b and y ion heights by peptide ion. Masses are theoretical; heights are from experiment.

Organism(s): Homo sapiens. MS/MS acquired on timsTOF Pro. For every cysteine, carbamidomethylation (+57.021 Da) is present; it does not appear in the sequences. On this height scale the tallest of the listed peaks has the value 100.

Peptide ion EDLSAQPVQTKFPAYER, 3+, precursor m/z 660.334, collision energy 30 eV
245.077(65%) [b2+] / 304.162(21%) [y2+] / 358.161(25%) [b3+] / 445.193(23%) [b4+] / 455.743(24%) [y7++] / 467.225(26%) [y3+] / 506.267(21%) [y8++] / 516.230(26%) [b5+] / 538.262(24%) [y4+] / 570.296(12%) [y9++] /
619.830(22%) [y10++] / 635.315(61%) [y5+] / 644.289(23%) [b6+] / 668.356(100%) [y11++] / 732.386(34%) [y12++] / 741.341(17%) [b7+] / 767.904(37%) [y13++] / 782.383(28%) [y6+] / 811.420(70%) [y14++] / 867.962(24%) [y15++] /
910.478(11%) [y7+] / 925.476(6%) [y16++] / 1011.526(29%) [y8+] / 1139.584(10%) [y9+] / 1238.653(7%) [y10+] / 1335.706(14%) [y11+]

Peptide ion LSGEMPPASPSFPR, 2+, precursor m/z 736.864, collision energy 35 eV
419.240(99%) [y3+] / 518.228(65%) [b5+] / 603.325(58%) [y5+] / 690.357(100%) [y6+] / 761.394(9%) [y7+] / 858.447(29%) [y8+] / 870.403(77%) [b9+] / 955.500(42%) [y9+]

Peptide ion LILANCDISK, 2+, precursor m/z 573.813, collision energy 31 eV
227.175(36%) [b2+] / 340.259(70%) [b3+] / 462.256(34%) [y4+] / 685.370(91%) [b6+] / 807.367(100%) [y7+] / 920.451(94%) [y8+] / 1033.535(59%) [y9+]

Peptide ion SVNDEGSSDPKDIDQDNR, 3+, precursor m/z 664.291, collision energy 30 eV
289.162(53%) [y2+] / 532.247(56%) [y4+] / 545.220(15%) [b5+] / 550.770(32%) [y9++] / 647.274(19%) [y5+] / 723.826(35%) [y13++] / 760.358(25%) [y6+] / 788.348(35%) [y14++] / 845.861(53%) [y15++] / 875.385(35%) [y7+] /
891.333(25%) [b9+] / 902.883(100%) [y16++] / 952.417(33%) [y17++] / 1100.533(4%) [y9+]

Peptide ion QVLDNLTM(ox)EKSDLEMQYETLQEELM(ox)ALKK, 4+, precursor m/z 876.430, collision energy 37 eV
275.208(79%) [y2+] / 341.218(67%) [b3+] / 459.329(64%) [y4+] / 553.300(8%) [y9++] / 606.364(100%) [y5+] / 660.366(87%) [y11++] / 695.830(67%) [b12++] / 784.420(26%) [b7+] / 806.419(72%) [y13++] / 848.491(46%) [y7+] /
870.448(74%) [y14++] / 882.413(51%) [b15++] / 935.968(8%) [y15++] / 946.442(36%) [b16++] / 977.534(54%) [y8+] / 1000.489(43%) [y16++] / 1092.495(77%) [b18++] / 1105.592(18%) [y9+] / 1218.676(15%) [y10+]

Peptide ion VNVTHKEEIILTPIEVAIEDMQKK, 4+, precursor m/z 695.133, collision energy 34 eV
275.208(35%) [y2+] / 313.187(38%) [b3+] / 340.198(38%) [b6++] / 403.266(63%) [y3+] / 404.719(33%) [b7++] / 414.235(32%) [b4+] / 446.234(53%) [y7++] / 469.241(68%) [b8++] / 525.783(53%) [b9++] / 534.307(52%) [y4+] /
551.294(32%) [b5+] / 582.325(82%) [b10++] / 638.867(51%) [b11++] / 649.334(89%) [y5+] / 652.350(25%) [y11++] / 679.389(28%) [b6+] / 689.390(6%) [b12++] / 700.876(76%) [y12++] / 751.400(63%) [y13++] / 778.376(93%) [y6+] /
807.942(100%) [y14++] / 808.431(26%) [b7+] / 858.980(46%) [b15++] / 864.484(57%) [y15++] / 891.460(26%) [y7+] / 937.474(34%) [b8+] / 962.498(41%) [y8+] / 1050.558(43%) [b9+] / 1061.566(53%) [y9+] / 1163.642(26%) [b10+] /
1190.609(48%) [y10+] / 1400.745(47%) [y12+]

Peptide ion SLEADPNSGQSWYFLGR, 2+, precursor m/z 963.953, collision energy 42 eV
201.123(23%) [b2+] / 232.140(88%) [y2+] / 330.166(51%) [b3+] / 345.224(49%) [y3+] / 401.203(81%) [b4+] / 492.293(20%) [y4+] / 516.230(77%) [b5+] / 613.283(68%) [b6+] / 655.356(74%) [y5+] / 727.326(100%) [b7+] /
814.358(86%) [b8+] / 841.436(62%) [y6+] / 871.379(36%) [b9+] / 928.468(17%) [y7+] / 999.438(33%) [b10+] / 1056.526(6%) [y8+] / 1086.470(27%) [b11+] / 1113.548(27%) [y9+] / 1200.580(45%) [y10+] / 1314.623(64%) [y11+] /
1411.675(47%) [y12+] / 1526.702(60%) [y13+]

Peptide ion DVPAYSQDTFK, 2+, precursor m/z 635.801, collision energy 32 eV
395.229(35%) [y3+] / 510.256(74%) [y4+] / 546.256(95%) [b5+] / 638.314(55%) [y5+] / 725.346(70%) [y6+] / 888.410(100%) [y7+] / 959.447(72%) [y8+] / 1056.500(28%) [y9+]

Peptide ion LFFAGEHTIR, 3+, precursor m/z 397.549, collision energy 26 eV
261.160(54%) [b2+] / 263.658(60%) [y4++] / 288.203(99%) [y2+] / 356.690(74%) [y6++] / 389.251(31%) [y3+] / 392.209(47%) [y7++] / 465.743(62%) [y8++] / 526.310(71%) [y4+] / 655.352(46%) [y5+] / 712.374(35%) [y6+] /
783.411(100%) [y7+] / 930.479(50%) [y8+]